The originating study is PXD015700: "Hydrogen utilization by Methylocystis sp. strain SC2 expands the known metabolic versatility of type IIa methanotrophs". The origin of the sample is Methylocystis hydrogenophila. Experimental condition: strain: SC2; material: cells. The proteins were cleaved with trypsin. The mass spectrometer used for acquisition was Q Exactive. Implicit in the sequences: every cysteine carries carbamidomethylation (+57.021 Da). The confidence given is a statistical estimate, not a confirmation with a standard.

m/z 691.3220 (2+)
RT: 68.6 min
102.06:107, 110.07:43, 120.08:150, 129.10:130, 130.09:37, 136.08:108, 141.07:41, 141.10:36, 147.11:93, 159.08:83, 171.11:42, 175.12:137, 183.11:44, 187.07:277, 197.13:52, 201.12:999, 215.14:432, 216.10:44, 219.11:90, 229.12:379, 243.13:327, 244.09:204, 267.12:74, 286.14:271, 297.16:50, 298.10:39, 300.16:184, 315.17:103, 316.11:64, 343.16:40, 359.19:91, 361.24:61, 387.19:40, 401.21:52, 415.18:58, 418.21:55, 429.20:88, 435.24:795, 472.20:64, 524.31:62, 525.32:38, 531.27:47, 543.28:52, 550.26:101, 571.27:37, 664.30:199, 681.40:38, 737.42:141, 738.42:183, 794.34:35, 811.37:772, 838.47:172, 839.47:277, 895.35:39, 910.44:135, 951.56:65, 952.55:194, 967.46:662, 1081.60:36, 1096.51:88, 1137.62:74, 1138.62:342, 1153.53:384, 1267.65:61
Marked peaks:
102.06,immonium E
120.08,immonium F
136.08,immonium Y
159.08,int GE-CO
171.11,int LG
175.12,y1
187.07,int GE
201.12,a2
229.12,b2
244.09,int GEG
286.14,b3
343.16,int GEGV
387.19,a4
415.18,b4
418.21,y3-NH3
435.24,y3
472.20,b5
543.28,a6
550.26,y4
571.27,b6
664.30,y5
794.34,y6-NH3
811.37,y6
910.44,y7
967.46,y8
1096.51,y9
1153.53,y10
Potential peptides:
- DLGEGVFNDPYR 0.99
PTMs: none; Elemental formula: C61H88N16O21; Monoisotopic mass: 1380.6310 Da; Mass error: -1.1 ppm; Share of listed intensity explained: 61%; Bonds covered: 9 of 11; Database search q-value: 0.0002; Precursor neutral mass: 1380.629 Da; Residues whose order the peaks leave open: D1-L2, P10-Y11
Probable second peptide in the scan: LEGELTGGVYTLK (2+, m/z 690.37): y1 147.11, b2 243.13, b3 300.16, y3 361.24, b4 429.20, y4 524.31, y7 737.42, y8 838.47